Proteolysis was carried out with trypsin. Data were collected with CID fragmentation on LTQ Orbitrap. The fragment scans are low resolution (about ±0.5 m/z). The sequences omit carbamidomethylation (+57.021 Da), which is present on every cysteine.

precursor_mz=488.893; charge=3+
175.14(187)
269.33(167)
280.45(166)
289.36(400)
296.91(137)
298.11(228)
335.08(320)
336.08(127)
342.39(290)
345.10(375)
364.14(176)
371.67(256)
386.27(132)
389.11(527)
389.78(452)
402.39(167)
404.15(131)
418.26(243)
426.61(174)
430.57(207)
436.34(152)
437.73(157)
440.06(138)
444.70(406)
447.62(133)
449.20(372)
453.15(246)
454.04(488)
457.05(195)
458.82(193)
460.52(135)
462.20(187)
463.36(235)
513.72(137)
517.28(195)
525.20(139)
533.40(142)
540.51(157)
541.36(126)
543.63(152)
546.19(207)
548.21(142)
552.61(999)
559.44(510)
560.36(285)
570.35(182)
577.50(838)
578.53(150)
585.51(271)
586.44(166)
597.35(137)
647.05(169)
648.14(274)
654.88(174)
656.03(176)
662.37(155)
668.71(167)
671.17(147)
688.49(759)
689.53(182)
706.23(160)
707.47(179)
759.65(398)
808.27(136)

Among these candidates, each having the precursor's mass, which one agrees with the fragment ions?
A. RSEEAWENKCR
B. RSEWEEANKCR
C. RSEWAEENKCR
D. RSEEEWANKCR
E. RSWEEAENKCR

Answer: E (RSWEEAENKCR). b and y ions matched: 9 for A, 14 for B, 13 for C, 8 for D and 16 for E.

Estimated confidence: 0.99
Ions assigned: y4 = 577.50, b5 = 688.49, y6^2 = 389.11, b4 = 559.44, y7^2 = 454.04, b7^2 = 444.70, y4^2 = 289.36, b5^2 = 345.10, y3 = 463.36, b5 isotope = 689.53, y10^2 = 654.88, a3 = 402.39, b4^2 = 280.45, y4 isotope = 578.53